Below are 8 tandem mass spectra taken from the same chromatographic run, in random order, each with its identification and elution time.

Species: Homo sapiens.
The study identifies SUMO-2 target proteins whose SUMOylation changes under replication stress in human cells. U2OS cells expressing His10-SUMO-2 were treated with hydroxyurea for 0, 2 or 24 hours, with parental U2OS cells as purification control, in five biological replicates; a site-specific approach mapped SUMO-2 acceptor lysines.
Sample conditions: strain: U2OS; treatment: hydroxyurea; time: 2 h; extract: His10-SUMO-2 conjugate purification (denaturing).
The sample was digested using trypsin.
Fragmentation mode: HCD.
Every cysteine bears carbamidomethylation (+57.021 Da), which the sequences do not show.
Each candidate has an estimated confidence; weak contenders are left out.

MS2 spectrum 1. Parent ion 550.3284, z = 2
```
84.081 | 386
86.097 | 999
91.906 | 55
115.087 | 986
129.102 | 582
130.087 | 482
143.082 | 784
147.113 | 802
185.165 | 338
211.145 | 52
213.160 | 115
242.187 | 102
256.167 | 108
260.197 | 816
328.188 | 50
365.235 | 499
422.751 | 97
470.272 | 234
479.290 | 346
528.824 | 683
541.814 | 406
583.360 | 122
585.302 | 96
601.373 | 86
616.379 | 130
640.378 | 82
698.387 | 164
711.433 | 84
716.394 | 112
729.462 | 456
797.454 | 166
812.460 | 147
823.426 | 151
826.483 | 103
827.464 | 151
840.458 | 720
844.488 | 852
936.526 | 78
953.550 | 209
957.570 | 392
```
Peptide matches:
- [+43.0058]-VIDLRAELK (confidence 0.99)
Fragment annotation:
```
84.081 | 386 (immonium K-NH3)
86.097 | 999 (immonium L/I)
91.906 | 55 (none)
115.087 | 986 (a1)
129.102 | 582 (y1-H2O)
130.087 | 482 (y1-NH3)
143.082 | 784 (b1)
147.113 | 802 (y1)
185.165 | 338 (none)
211.145 | 52 (none)
213.160 | 115 (none)
242.187 | 102 (y2-H2O)
256.167 | 108 (b2)
260.197 | 816 (y2)
328.188 | 50 (none)
365.235 | 499 (y6++)
422.751 | 97 (y7++)
470.272 | 234 (internal-LRAE)
479.290 | 346 (y8++)
528.824 | 683 (none)
541.814 | 406 (prec-NH3++)
583.360 | 122 (none)
585.302 | 96 (none)
601.373 | 86 (none)
616.379 | 130 (y5)
640.378 | 82 (b5)
698.387 | 164 (none)
711.433 | 84 (none)
716.394 | 112 (none)
729.462 | 456 (y6)
797.454 | 166 (none)
812.460 | 147 (a7)
823.426 | 151 (b7-NH3)
826.483 | 103 (y7-H2O)
827.464 | 151 (y7-NH3)
840.458 | 720 (b7)
844.488 | 852 (y7)
936.526 | 78 (none)
953.550 | 209 (b8)
957.570 | 392 (y8)
```
tR = 63.0 min

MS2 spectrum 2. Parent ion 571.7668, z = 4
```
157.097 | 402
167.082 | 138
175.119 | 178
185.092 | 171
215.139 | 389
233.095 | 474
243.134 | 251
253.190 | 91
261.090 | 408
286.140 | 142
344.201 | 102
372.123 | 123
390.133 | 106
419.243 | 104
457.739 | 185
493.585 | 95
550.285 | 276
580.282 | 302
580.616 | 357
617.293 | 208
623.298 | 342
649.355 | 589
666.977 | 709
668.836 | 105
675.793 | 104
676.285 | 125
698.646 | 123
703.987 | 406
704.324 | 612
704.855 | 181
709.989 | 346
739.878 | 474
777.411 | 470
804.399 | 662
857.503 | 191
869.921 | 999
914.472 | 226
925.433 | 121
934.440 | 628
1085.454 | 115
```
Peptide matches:
- [+43.0058]-LEMEMEAARHEHQVMLMR (confidence 0.99)
Fragment annotation:
```
157.097 | 402 (b1)
167.082 | 138 (none)
175.119 | 178 (y1)
185.092 | 171 (none)
215.139 | 389 (none)
233.095 | 474 (internal-EM-CO)
243.134 | 251 (none)
253.190 | 91 (none)
261.090 | 408 (internal-EM)
286.140 | 142 (b2)
344.201 | 102 (internal-VML)
372.123 | 123 (internal-EME-H2O)
390.133 | 106 (internal-EME)
419.243 | 104 (y3)
457.739 | 185 (y7++)
493.585 | 95 (y12+++)
550.285 | 276 (y4)
580.282 | 302 (y14+++)
580.616 | 357 (y14+++ iso1)
617.293 | 208 (none)
623.298 | 342 (y15+++)
649.355 | 589 (y5)
666.977 | 709 (y16+++)
668.836 | 105 (y10++)
675.793 | 104 (none)
676.285 | 125 (none)
698.646 | 123 (none)
703.987 | 406 (b17+++)
704.324 | 612 (b17+++ iso1)
704.855 | 181 (none)
709.989 | 346 (y17+++)
739.878 | 474 (y12++)
777.411 | 470 (y6)
804.399 | 662 (y13++)
857.503 | 191 (none)
869.921 | 999 (y14++)
914.472 | 226 (y7)
925.433 | 121 (y15-H2O++)
934.440 | 628 (y15++)
1085.454 | 115 (none)
```
tR = 61.2 min

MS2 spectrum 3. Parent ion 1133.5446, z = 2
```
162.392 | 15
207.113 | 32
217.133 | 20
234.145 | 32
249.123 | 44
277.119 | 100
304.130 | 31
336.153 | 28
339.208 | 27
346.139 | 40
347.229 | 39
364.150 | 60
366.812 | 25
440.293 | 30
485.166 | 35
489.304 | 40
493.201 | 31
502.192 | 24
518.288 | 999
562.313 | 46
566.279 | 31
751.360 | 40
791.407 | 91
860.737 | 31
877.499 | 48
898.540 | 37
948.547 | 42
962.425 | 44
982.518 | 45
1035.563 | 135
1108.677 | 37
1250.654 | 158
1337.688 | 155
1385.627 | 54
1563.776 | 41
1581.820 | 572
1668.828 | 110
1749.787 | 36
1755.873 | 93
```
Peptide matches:
- FESFSSPFSSQSASSTLAALSK (confidence 0.99)
Fragment annotation:
```
162.392 | 15 (none)
207.113 | 32 (none)
217.133 | 20 (none)
234.145 | 32 (y2)
249.123 | 44 (a2)
277.119 | 100 (b2)
304.130 | 31 (none)
336.153 | 28 (a3)
339.208 | 27 (none)
346.139 | 40 (b3-H2O)
347.229 | 39 (y3)
364.150 | 60 (b3)
366.812 | 25 (none)
440.293 | 30 (none)
485.166 | 35 (none)
489.304 | 40 (y5)
493.201 | 31 (b4-H2O)
502.192 | 24 (none)
518.288 | 999 (y11++)
562.313 | 46 (none)
566.279 | 31 (none)
751.360 | 40 (none)
791.407 | 91 (y16++)
860.737 | 31 (none)
877.499 | 48 (y9)
898.540 | 37 (none)
948.547 | 42 (y10)
962.425 | 44 (none)
982.518 | 45 (none)
1035.563 | 135 (y11)
1108.677 | 37 (none)
1250.654 | 158 (y13)
1337.688 | 155 (y14)
1385.627 | 54 (none)
1563.776 | 41 (y16-H2O)
1581.820 | 572 (y16)
1668.828 | 110 (y17)
1749.787 | 36 (none)
1755.873 | 93 (y18)
```
tR = 75.2 min

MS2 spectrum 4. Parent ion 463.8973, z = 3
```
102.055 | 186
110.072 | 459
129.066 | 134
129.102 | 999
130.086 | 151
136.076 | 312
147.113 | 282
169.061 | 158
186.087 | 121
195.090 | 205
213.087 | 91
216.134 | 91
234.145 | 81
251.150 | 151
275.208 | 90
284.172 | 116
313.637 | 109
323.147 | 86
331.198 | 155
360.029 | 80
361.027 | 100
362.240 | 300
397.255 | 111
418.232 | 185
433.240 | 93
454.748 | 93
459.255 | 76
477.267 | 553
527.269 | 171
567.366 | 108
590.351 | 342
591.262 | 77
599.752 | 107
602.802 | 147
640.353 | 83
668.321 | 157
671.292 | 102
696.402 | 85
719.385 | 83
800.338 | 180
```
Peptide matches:
- GQGHQYELN[+0.9840]SKK (confidence 0.99)
Fragment annotation:
```
102.055 | 186 (immonium E)
110.072 | 459 (immonium H)
129.066 | 134 (none)
129.102 | 999 (y1-H2O)
130.086 | 151 (y1-NH3)
136.076 | 312 (immonium Y)
147.113 | 282 (y1)
169.061 | 158 (b2-NH3)
186.087 | 121 (b2)
195.090 | 205 (internal-GH)
213.087 | 91 (none)
216.134 | 91 (internal-SK)
234.145 | 81 (none)
251.150 | 151 (none)
275.208 | 90 (y2)
284.172 | 116 (none)
313.637 | 109 (none)
323.147 | 86 (internal-QGH)
331.198 | 155 (none)
360.029 | 80 (none)
361.027 | 100 (none)
362.240 | 300 (y3)
397.255 | 111 (none)
418.232 | 185 (none)
433.240 | 93 (none)
454.748 | 93 (none)
459.255 | 76 (y4-H2O)
477.267 | 553 (y4)
527.269 | 171 (none)
567.366 | 108 (none)
590.351 | 342 (y5)
591.262 | 77 (none)
599.752 | 107 (none)
602.802 | 147 (y10++)
640.353 | 83 (none)
668.321 | 157 (none)
671.292 | 102 (b6)
696.402 | 85 (none)
719.385 | 83 (none)
800.338 | 180 (b7)
```
tR = 13.1 min

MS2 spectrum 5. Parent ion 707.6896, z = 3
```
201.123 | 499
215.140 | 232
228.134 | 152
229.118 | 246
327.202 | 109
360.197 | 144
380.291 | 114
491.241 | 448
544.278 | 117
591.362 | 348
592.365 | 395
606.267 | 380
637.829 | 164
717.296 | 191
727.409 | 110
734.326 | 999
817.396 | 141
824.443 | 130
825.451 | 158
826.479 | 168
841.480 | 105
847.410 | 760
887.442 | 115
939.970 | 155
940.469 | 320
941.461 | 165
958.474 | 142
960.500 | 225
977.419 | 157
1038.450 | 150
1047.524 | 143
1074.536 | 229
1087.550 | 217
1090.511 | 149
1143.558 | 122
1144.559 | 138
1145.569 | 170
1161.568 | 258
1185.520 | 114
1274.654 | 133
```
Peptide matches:
- ELSYRQQAANLLQDMGQR (confidence 0.99)
Fragment annotation:
```
201.123 | 499 (internal-LS)
215.140 | 232 (a2)
228.134 | 152 (internal-NL)
229.118 | 246 (none)
327.202 | 109 (none)
360.197 | 144 (y3)
380.291 | 114 (none)
491.241 | 448 (y4)
544.278 | 117 (none)
591.362 | 348 (none)
592.365 | 395 (none)
606.267 | 380 (y5)
637.829 | 164 (b11++)
717.296 | 191 (y6-NH3)
727.409 | 110 (none)
734.326 | 999 (y6)
817.396 | 141 (none)
824.443 | 130 (none)
825.451 | 158 (none)
826.479 | 168 (none)
841.480 | 105 (none)
847.410 | 760 (y7)
887.442 | 115 (b7-H2O)
939.970 | 155 (y16++)
940.469 | 320 (y16++ iso1)
941.461 | 165 (none)
958.474 | 142 (b8-H2O)
960.500 | 225 (y8)
977.419 | 157 (none)
1038.450 | 150 (none)
1047.524 | 143 (b9)
1074.536 | 229 (y9)
1087.550 | 217 (none)
1090.511 | 149 (none)
1143.558 | 122 (b10-H2O)
1144.559 | 138 (b10-H2O iso1)
1145.569 | 170 (y10)
1161.568 | 258 (b10)
1185.520 | 114 (none)
1274.654 | 133 (b11)
```
tR = 63.9 min

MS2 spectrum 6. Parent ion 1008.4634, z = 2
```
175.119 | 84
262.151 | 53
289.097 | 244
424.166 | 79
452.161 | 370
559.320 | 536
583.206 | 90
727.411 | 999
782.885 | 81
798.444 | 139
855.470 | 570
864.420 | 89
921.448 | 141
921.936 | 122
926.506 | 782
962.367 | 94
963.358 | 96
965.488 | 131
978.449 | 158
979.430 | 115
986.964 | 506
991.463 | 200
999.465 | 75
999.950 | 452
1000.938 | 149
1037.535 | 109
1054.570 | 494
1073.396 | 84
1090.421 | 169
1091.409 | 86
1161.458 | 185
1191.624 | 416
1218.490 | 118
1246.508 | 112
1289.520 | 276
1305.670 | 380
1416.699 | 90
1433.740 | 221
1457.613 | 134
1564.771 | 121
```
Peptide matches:
- [+43.0058]-MNYMQNHQAGAPAPSLSR (confidence 0.99)
Fragment annotation:
```
175.119 | 84 (y1)
262.151 | 53 (y2)
289.097 | 244 (b2)
424.166 | 79 (a3)
452.161 | 370 (b3)
559.320 | 536 (y5)
583.206 | 90 (b4)
727.411 | 999 (y7)
782.885 | 81 (y15++)
798.444 | 139 (y8)
855.470 | 570 (y9)
864.420 | 89 (y16++)
921.448 | 141 (y17++)
921.936 | 122 (none)
926.506 | 782 (y10)
962.367 | 94 (b7)
963.358 | 96 (none)
965.488 | 131 (none)
978.449 | 158 (none)
979.430 | 115 (none)
986.964 | 506 (none)
991.463 | 200 (none)
999.465 | 75 (prec-H2O++)
999.950 | 452 (prec-NH3++)
1000.938 | 149 (none)
1037.535 | 109 (y11-NH3)
1054.570 | 494 (y11)
1073.396 | 84 (b8-NH3)
1090.421 | 169 (b8)
1091.409 | 86 (none)
1161.458 | 185 (b9)
1191.624 | 416 (y12)
1218.490 | 118 (b10)
1246.508 | 112 (none)
1289.520 | 276 (b11)
1305.670 | 380 (y13)
1416.699 | 90 (y14-NH3)
1433.740 | 221 (y14)
1457.613 | 134 (b13)
1564.771 | 121 (y15)
```
tR = 50.1 min

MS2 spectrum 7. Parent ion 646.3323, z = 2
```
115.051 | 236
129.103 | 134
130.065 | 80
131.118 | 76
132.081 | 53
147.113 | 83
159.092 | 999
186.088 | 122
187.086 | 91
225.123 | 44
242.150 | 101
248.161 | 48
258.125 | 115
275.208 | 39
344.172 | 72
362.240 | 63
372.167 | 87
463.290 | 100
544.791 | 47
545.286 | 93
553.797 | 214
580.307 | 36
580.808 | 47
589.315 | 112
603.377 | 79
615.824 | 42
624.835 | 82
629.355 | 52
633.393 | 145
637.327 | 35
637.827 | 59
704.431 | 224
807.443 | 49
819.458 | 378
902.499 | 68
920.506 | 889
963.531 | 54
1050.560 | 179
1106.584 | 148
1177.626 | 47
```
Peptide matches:
- [+43.0058]-AAWTDAGLTSKK (confidence 0.90)
Fragment annotation:
```
115.051 | 236 (b1)
129.103 | 134 (y1-H2O)
130.065 | 80 (none)
131.118 | 76 (none)
132.081 | 53 (none)
147.113 | 83 (y1)
159.092 | 999 (immonium W)
186.088 | 122 (b2)
187.086 | 91 (none)
225.123 | 44 (none)
242.150 | 101 (internal-AGL)
248.161 | 48 (none)
258.125 | 115 (internal-AW)
275.208 | 39 (y2)
344.172 | 72 (a3)
362.240 | 63 (y3)
372.167 | 87 (b3)
463.290 | 100 (y4)
544.791 | 47 (y10-H2O++)
545.286 | 93 (y10-NH3++)
553.797 | 214 (y10++)
580.307 | 36 (y11-H2O++)
580.808 | 47 (y11-H2O++ iso1)
589.315 | 112 (y11++)
603.377 | 79 (none)
615.824 | 42 (none)
624.835 | 82 (none)
629.355 | 52 (none)
633.393 | 145 (y6)
637.327 | 35 (prec-H2O++)
637.827 | 59 (prec-NH3++)
704.431 | 224 (y7)
807.443 | 49 (none)
819.458 | 378 (y8)
902.499 | 68 (y9-H2O)
920.506 | 889 (y9)
963.531 | 54 (none)
1050.560 | 179 (none)
1106.584 | 148 (y10)
1177.626 | 47 (y11)
```
tR = 47.2 min

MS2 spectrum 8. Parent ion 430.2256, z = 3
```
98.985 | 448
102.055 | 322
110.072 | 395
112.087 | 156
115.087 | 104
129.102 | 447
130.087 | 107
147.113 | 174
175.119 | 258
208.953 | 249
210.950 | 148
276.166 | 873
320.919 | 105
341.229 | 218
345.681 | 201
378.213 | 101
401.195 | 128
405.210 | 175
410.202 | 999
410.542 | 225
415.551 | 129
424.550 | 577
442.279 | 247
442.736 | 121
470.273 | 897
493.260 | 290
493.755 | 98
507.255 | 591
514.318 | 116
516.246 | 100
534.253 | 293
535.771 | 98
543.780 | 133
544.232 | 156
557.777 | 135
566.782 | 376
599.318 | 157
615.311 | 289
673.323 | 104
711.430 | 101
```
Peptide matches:
- RLAEEREETR (confidence 0.99)
Fragment annotation:
```
98.985 | 448 (none)
102.055 | 322 (immonium E)
110.072 | 395 (none)
112.087 | 156 (immonium R-NH3)
115.087 | 104 (none)
129.102 | 447 (none)
130.087 | 107 (none)
147.113 | 174 (none)
175.119 | 258 (y1)
208.953 | 249 (none)
210.950 | 148 (none)
276.166 | 873 (y2)
320.919 | 105 (none)
341.229 | 218 (b3)
345.681 | 201 (y5++)
378.213 | 101 (b6++)
401.195 | 128 (y6-H2O++)
405.210 | 175 (y3)
410.202 | 999 (y6++)
410.542 | 225 (none)
415.551 | 129 (none)
424.550 | 577 (prec-NH3+++)
442.279 | 247 (a4)
442.736 | 121 (b7++)
470.273 | 897 (b4)
493.260 | 290 (none)
493.755 | 98 (none)
507.255 | 591 (b8++)
514.318 | 116 (none)
516.246 | 100 (y4-H2O)
534.253 | 293 (y4)
535.771 | 98 (none)
543.780 | 133 (none)
544.232 | 156 (none)
557.777 | 135 (b9++)
566.782 | 376 (y9++)
599.318 | 157 (b5)
615.311 | 289 (none)
673.323 | 104 (y5-NH3)
711.430 | 101 (none)
```
tR = 9.7 min